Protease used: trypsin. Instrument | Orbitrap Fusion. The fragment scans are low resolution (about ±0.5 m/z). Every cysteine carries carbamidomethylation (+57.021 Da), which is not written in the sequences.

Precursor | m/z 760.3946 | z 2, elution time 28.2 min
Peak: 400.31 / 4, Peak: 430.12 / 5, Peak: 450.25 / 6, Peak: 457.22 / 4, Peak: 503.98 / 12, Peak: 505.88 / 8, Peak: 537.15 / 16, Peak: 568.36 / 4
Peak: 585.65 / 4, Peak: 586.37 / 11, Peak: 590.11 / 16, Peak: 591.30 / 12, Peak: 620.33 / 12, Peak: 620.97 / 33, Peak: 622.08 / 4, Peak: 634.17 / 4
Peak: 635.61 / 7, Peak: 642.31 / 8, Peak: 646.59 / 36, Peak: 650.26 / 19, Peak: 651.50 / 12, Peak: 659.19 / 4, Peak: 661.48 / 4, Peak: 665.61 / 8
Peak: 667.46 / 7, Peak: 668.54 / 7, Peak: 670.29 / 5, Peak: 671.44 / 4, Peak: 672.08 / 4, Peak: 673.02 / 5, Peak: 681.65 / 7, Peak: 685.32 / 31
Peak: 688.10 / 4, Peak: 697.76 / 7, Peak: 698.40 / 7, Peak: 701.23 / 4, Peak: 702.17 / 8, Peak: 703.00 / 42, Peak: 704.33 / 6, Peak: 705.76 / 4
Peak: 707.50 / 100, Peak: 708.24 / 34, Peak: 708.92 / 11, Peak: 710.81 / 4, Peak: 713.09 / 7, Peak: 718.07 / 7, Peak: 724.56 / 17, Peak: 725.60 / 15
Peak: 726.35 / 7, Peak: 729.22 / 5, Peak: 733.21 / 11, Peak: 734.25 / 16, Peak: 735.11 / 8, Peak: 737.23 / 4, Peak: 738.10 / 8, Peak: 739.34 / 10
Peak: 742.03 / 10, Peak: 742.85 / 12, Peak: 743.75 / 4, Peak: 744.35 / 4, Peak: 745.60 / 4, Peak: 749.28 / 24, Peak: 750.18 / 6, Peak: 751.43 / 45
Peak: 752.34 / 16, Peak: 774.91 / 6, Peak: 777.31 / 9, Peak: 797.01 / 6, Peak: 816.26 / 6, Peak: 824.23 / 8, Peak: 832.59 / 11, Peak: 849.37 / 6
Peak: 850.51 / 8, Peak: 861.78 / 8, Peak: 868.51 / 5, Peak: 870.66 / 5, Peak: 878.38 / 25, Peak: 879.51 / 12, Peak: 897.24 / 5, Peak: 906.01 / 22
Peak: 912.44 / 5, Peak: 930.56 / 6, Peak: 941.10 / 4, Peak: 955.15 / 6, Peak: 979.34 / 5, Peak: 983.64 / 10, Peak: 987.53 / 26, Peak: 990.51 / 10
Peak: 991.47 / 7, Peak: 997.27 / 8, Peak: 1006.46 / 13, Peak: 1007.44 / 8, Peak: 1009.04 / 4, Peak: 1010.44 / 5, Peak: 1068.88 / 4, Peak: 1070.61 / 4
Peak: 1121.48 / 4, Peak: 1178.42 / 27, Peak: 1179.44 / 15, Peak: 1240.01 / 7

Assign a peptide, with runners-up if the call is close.
DLIGDKEVLSSGMR
Confidence: 0.99

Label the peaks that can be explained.
450.25: y4
503.98: y9^2+
537.15: y5
642.31: b6
646.59: y12^2+
650.26: y6
703.00: y13^2+
749.28: y7
750.18: y7 isotope
751.43: precursor-H2O^2+
878.38: y8
879.51: y8 isotope
1006.46: y9
1007.44: y9 isotope
1070.61: b10
1121.48: y10
1178.42: y11
1179.44: y11 isotope

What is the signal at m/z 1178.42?
Identity of m/z 1178.42: y11 - the last 11 residues (GDKEVLSSGMR), charge 1+.

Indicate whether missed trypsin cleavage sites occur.
Number missed: 1, directly after K6.

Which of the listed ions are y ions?
y4, y5, y6, y7, y8, y9, y10, y11, y12 and y13.